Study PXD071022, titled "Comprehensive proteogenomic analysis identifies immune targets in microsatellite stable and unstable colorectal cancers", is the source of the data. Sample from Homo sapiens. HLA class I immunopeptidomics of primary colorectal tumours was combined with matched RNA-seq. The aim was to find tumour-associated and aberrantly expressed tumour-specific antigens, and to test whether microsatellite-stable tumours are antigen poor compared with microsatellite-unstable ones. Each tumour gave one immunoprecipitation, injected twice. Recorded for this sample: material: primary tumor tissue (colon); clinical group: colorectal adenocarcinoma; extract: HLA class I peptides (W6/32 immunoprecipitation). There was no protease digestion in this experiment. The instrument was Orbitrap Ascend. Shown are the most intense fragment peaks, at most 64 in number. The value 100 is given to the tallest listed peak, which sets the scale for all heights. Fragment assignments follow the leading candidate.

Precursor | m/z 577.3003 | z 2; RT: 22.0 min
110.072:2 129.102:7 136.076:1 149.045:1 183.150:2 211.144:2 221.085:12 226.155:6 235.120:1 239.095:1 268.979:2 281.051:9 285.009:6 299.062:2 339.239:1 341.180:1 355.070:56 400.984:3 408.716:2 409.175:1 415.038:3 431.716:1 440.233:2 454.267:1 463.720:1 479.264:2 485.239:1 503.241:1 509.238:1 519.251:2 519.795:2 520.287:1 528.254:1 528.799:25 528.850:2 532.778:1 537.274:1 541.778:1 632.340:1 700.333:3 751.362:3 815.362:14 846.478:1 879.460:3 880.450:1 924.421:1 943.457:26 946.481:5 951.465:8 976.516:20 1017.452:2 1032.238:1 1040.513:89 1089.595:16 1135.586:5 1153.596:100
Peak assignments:
136.076,immonium Y
183.150,a2
211.144,b2
339.239,b3
341.180,int(PKD)
409.175,y4
454.267,b4
463.720,y8-NH3^2
532.778,b9^2
537.274,y5
632.340,int(PKDYK)
700.333,y6
751.362,y7-CH4SO
815.362,y7
846.478,b7
879.460,y8-CH4SO
943.457,y8
976.516,y9-CH4SO
1040.513,y9
1153.596,precursor
Assignment: IPKDYKTM(+15.99)AA, near certain, 99%
Monoisotopic mass: 1152.5849 Da
Mass error: +1.0 ppm
Intensity explained: 58%
Backbone bonds with an ion: 8 of 9
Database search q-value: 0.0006
Neutral mass: 1152.586 Da
Order taken from the database: M8-A9